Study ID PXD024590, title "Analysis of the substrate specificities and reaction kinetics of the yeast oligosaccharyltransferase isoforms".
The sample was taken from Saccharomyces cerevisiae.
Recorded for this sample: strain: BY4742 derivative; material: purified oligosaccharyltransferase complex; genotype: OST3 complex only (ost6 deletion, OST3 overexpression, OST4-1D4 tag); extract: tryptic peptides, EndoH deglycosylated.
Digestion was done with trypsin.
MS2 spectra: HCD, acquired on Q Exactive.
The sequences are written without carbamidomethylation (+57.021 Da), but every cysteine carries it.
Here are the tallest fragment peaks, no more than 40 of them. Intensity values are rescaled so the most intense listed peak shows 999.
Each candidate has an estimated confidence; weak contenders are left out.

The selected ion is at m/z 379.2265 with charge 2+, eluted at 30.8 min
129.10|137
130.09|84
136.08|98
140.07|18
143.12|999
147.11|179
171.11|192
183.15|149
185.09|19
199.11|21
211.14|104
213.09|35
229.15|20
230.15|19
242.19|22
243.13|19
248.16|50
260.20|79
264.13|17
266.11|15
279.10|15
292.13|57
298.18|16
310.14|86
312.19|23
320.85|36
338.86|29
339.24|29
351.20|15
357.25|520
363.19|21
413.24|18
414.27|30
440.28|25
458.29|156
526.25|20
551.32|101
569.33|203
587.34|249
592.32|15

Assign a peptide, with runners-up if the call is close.
  GLETPLK: 0.99

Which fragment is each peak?
129.10 y1-H2O
130.09 y1-NH3
143.12 a2
147.11 y1
171.11 b2
183.15 int. PL-CO
199.11 int. TP
211.14 int. PL
242.19 y2-H2O
243.13 int. LE
260.20 y2
312.19 int. TPL
339.24 y3-H2O
357.25 y3
440.28 y4-H2O
458.29 y4
569.33 y5-H2O
587.34 y5

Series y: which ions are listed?
y1, y2, y3, y4 and y5.

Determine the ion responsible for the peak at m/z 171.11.
The peak at m/z 171.11 is b2: the first 2 residues (GL), charge 1+.

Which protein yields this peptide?
Nucleoporin POM34 (POM34, Q12445), residues 218 to 224.